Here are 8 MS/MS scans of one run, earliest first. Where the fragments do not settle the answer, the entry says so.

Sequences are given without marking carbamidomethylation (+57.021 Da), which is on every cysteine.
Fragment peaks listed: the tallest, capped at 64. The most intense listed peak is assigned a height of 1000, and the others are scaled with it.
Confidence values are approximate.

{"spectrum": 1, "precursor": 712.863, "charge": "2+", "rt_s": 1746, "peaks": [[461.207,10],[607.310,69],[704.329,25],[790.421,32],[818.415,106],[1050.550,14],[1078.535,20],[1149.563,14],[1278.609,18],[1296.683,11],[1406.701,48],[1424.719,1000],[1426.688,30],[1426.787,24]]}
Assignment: ERFNSALPYAEK
Confidence in the match: probable, 90%
Bond coverage: 4 of 11
Residues the ladder does not order: E1-L7, P8-Y9
Peaks accounted for:
* 1424.719 = prec
* 818.415 = b7
* 607.310 = y5
* 790.421 = a7
* 1078.535 = b9
* 1278.609 = b11
* 1149.563 = b10

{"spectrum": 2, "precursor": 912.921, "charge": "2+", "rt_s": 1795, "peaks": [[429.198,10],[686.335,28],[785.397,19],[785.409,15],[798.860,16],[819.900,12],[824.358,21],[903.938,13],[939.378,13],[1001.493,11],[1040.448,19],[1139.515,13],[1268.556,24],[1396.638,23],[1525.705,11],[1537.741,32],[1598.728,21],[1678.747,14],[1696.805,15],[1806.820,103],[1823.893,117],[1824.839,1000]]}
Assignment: EVAEKEVTDEMMTNAK
Confidence in the match: probable, 90%
Bond coverage: 9 of 15
Residues the ladder does not order: E1-V2, E10-A15
Peaks accounted for:
* 1824.839 = prec
* 686.335 = b6
* 1268.556 = y11
* 1396.638 = y12
* 824.358 = y7
* 1040.448 = y9
* 798.860 = y14^2
* 785.409 = b7
* 1678.747 = b15
* 903.938 = prec-18^2
* 939.378 = y8
* 1139.515 = y10
* 1001.493 = b9
* 1525.705 = y13
* 429.198 = b4

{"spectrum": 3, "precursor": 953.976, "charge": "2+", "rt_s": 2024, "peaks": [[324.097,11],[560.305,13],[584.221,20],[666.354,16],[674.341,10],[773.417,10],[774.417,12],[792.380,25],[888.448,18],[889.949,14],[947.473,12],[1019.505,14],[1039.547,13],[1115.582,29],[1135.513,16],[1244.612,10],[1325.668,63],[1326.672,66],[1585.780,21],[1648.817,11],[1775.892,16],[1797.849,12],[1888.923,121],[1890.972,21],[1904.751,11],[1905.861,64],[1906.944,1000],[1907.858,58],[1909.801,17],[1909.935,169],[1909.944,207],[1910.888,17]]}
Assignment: EKYIEEGGIDVNGLENK
Confidence in the match: probable, 90%
Bond coverage: 6 of 16
Residues the ladder does not order: E1-E5, G7-I9, G13-K17
Peaks accounted for:
* 1906.944 = prec
* 1115.582 = y11
* 792.380 = b6
* 888.448 = y8
* 1019.505 = b9
* 560.305 = y5
* 674.341 = y6
* 773.417 = y7
* 1244.612 = y12

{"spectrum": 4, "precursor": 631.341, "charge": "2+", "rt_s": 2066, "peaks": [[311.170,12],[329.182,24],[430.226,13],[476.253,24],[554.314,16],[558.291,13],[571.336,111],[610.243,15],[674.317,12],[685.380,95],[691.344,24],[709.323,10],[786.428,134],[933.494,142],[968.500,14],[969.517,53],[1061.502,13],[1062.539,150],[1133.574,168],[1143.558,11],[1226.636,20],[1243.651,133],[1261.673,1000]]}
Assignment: KAEFTNPWIR
Confidence in the match: confident, 99%
Bond coverage: 6 of 9
Residues the ladder does not order: P7-R10
Peaks accounted for:
* 1261.673 = prec
* 1133.574 = y9
* 1062.539 = y8
* 933.494 = y7
* 786.428 = y6
* 571.336 = y4
* 685.380 = y5
* 691.344 = b6
* 476.253 = b4
* 329.182 = b3
* 554.314 = y4-17
* 558.291 = y9-18^2
* 311.170 = b3-18
* 674.317 = b6-17

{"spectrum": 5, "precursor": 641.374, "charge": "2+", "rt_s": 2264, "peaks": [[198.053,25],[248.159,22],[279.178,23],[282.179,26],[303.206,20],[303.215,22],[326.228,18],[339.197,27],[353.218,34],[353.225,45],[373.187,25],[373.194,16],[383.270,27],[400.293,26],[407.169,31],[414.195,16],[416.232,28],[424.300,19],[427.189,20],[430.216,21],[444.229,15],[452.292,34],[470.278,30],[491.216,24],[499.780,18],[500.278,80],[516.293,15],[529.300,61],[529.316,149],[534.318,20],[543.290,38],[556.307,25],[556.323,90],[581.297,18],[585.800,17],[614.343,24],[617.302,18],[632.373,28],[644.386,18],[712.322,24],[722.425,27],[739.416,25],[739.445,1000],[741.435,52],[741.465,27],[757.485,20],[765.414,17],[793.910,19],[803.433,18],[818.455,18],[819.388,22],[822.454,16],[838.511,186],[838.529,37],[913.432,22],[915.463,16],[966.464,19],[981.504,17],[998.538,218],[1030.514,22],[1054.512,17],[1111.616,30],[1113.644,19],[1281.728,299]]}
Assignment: GLICVPLPEKR
Confidence in the match: confident, 99%
Bond coverage: 6 of 10
Residues the ladder does not order: G1-L2, P6-L7, P8-E9, K10-R11
Peaks accounted for:
* 739.445 = y6
* 1281.728 = prec
* 998.538 = y8
* 838.511 = y7
* 529.316 = y4
* 556.323 = y9^2
* 543.290 = b5
* 1111.616 = y9
* 416.232 = a4
* 632.373 = prec-18^2
* 722.425 = y6-17
* 303.215 = y2
* 499.780 = y8^2
* 981.504 = y8-17
* 373.194 = internal ICV
* 444.229 = b4

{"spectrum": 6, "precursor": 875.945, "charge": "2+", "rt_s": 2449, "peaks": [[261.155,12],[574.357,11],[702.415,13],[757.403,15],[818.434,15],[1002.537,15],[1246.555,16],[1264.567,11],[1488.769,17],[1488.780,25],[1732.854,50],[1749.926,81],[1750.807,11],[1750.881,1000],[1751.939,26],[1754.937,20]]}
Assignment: DFTQEKNWQSLINK
Confidence in the match: probable, 90%
Bond coverage: 7 of 13
Residues the ladder does not order: T3-K6, N7-W8, N13-K14
Peaks accounted for:
* 1750.881 = prec
* 1488.780 = y12
* 1246.555 = b10-18
* 1002.537 = y8
* 818.434 = y13^2
* 702.415 = y6
* 261.155 = y2
* 1264.567 = b10
* 574.357 = y5

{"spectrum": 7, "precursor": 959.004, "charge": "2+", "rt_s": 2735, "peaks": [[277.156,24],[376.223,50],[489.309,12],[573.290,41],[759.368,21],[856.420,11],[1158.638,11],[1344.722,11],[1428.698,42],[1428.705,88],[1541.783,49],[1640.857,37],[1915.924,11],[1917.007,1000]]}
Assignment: YIVLPSDKLEWPEEAK
Confidence in the match: probable, 90%
Bond coverage: 5 of 15
Residues the ladder does not order: Y1-I2, P5-E10, P12-K16
Peaks accounted for:
* 1917.007 = prec
* 376.223 = b3
* 1541.783 = y13
* 1428.698 = y12
* 573.290 = y5
* 1640.857 = y14
* 277.156 = b2
* 759.368 = y6
* 489.309 = b4
* 1158.638 = b10
* 1344.722 = b11

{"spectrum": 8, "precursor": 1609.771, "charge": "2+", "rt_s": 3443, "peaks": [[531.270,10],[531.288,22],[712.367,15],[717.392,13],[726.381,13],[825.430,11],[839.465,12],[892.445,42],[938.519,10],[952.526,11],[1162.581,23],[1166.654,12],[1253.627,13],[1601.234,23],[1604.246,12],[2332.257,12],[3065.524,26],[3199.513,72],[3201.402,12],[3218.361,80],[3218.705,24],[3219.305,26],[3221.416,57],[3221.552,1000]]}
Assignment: VQNALGEIINGYYDSGTNFPANYSVDIQR
Confidence in the match: possible, 60%
Could also be: something else [possible, 40%]
Peaks accounted for:
* 1162.581 = y10
* 1601.234 = prec-17^2
* 531.288 = y4
* 712.367 = b7
* 717.392 = y6
* 825.430 = b8
* 938.519 = b9

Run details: Sample organism: Chryseobacterium nematophagum. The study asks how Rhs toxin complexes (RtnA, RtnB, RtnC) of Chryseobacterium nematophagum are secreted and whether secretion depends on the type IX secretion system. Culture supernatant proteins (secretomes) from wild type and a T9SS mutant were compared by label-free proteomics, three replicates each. Conditions of this sample: material: culture supernatant (secreted proteins); genotype: wild type; time: overnight culture; extract: TCA precipitation. enzyme=trypsin. Acquired on timsTOF HT.